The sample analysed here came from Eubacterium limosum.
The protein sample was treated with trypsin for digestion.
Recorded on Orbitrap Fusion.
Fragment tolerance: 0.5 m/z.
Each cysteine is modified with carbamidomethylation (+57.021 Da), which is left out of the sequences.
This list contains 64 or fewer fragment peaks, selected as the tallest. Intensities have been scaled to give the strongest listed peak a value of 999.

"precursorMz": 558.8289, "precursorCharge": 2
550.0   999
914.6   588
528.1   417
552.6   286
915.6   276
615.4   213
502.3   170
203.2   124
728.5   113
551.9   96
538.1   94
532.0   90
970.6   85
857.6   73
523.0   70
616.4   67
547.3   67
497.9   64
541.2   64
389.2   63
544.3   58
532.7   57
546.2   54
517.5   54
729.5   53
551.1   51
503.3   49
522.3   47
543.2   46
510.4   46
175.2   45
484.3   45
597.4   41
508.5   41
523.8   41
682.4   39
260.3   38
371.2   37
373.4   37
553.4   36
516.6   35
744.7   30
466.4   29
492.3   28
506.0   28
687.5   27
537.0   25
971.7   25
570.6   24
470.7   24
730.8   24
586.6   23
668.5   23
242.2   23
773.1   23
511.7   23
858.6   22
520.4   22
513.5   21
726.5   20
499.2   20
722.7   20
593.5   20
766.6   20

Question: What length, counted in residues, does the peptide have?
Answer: Length: 10 residues.

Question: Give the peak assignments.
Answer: 373.4 = y(3)+, 728.5 = y(6)+, 914.6 = y(8)+, 203.2 = b(2)+, 389.2 = b(4)+, 970.6 = b(9)+, 371.2 = b(4)-H2O+, 726.5 = b(7)-H2O+, 175.2 = a(2)+, 502.3 = y(4)+ or b(5)+, 615.4 = b(6)+ or y(5)+, 550.0 = p-H2O++, 729.5 = y(6)+ iso1, 915.6 = y(8)+ iso1, 971.7 = b(9)+ iso1

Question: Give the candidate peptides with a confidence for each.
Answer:
#1 TTGELLEILK - 0.99